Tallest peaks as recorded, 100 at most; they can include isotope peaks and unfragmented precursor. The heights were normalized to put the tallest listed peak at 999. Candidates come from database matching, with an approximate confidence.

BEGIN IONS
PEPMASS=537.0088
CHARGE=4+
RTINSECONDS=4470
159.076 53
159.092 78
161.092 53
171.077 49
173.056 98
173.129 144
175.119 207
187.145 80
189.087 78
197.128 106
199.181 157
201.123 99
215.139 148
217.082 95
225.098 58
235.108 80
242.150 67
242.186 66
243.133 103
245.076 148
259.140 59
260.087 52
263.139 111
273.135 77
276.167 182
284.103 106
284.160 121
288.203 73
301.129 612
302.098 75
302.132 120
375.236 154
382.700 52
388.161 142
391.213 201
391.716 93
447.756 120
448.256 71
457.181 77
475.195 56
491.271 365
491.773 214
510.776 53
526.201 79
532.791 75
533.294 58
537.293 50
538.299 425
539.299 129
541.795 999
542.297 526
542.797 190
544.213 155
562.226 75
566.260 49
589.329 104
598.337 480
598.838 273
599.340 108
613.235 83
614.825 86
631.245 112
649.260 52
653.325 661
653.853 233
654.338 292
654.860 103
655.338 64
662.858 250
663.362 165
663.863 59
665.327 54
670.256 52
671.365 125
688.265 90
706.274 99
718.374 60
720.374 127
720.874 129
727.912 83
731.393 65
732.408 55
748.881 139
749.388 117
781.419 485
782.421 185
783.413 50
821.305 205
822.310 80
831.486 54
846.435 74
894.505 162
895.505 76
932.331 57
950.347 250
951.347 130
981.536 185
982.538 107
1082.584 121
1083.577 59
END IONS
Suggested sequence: YHSSSSGDELTSLKDYVTR - 99%
Modified residues: none
Chemical formula: C91H141N25O35
Calculated monoisotopic mass: 2144.0022 Da
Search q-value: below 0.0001
Observed mass: 2144.006 Da
Assigned peaks: 175.119 y1 | 276.167 y2 | 375.236 y3 | 653.325 y5 | 781.419 y6 | 391.213 y6++ | 894.505 y7 | 447.756 y7++ | 981.536 y8 | 491.271 y8++ | 1082.584 y9 | 541.795 y9++ | 598.337 y10++ | 662.858 y11++ | 720.374 y12++ | 748.881 y13++ | 301.129 b2 | 388.161 b3 | 475.195 b4 | 562.226 b5 | 649.260 b6 | 706.274 b7 | 821.305 b8 | 950.347 b9 | 259.140 y2-NH3 | 382.700 y6-NH3++ | 532.791 y9-H2O++ | 589.329 y10-H2O++ | 653.853 y11-H2O++ | 457.181 b4-H2O | 544.213 b5-H2O | 631.245 b6-H2O | 688.265 b7-H2O | 932.331 b9-H2O | 273.135 a2 | 161.092 int TS-CO | 171.077 int TS-H2O | 173.056 int GD | 173.129 int SL-CO | 187.145 int LT-CO | 189.087 int TS | 197.128 int LT-H2O | 201.123 int SL | 215.139 int LT | 217.082 int DE-CO | 225.098 int HS | 242.186 int LK | 243.133 int EL | 245.076 int DE | 260.087 int SGD | 263.139 int YV | 302.098 int GDE | 302.132 b2 isotope | 391.716 y6++ isotope | 448.256 y7++ isotope | 491.773 y8++ isotope | 533.294 y9-H2O++ isotope | 542.297 y9++ isotope | 542.797 y9++ 2nd isotope | 598.838 y10++ isotope | 599.340 y10++ 2nd isotope | 663.362 y11++ isotope | 663.863 y11++ 2nd isotope | 720.874 y12++ isotope | 749.388 y13++ isotope | 782.421 y6 isotope | 822.310 b8 isotope | 895.505 y7 isotope | 951.347 b9 isotope | 982.538 y8 isotope

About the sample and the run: The material is from Nematostella vectensis. Proteins were digested with trypsin. Instrument: Q Exactive, HCD.